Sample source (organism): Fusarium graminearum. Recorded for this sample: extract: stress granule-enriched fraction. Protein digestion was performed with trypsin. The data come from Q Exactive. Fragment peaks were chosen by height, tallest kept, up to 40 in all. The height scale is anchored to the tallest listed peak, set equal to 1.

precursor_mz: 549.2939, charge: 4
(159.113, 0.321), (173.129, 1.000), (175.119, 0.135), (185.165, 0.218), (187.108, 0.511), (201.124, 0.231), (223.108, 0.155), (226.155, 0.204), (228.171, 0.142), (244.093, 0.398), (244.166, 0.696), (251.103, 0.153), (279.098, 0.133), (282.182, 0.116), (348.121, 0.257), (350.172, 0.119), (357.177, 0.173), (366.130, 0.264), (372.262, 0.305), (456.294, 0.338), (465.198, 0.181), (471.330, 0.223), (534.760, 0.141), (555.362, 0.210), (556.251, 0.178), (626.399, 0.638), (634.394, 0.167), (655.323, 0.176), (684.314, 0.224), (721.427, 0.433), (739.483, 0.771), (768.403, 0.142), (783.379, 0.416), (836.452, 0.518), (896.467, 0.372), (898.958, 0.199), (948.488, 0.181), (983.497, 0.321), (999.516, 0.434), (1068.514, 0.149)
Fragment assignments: 244.166 (y2), 372.262 (y3), 471.330 (y4), 634.394 (y5), 721.427 (y6), 836.452 (y7), 999.516 (y8), 187.108 (b2), 226.155 (y2-H2O), 282.182 (b3-H2O), 159.113 (a2), 348.121 (int. YDS-H2O), 350.172 (int. SYV), 366.130 (int. YDS), 465.198 (int. DSYV)
Possible sequences:
1) VSIVDFHGVQIYDSYVKPK | 90%
PTMs: none | Formula: C103H156N24O29 | Calculated monoisotopic mass: 2193.1470 Da | Precursor error: -0.2 ppm | Explained intensity: 40% | Bond coverage: 8 of 18 | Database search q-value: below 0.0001 | From protein: RNA exonuclease 4 (REX4, Q4IEV5) | Observed mass: 2193.146 Da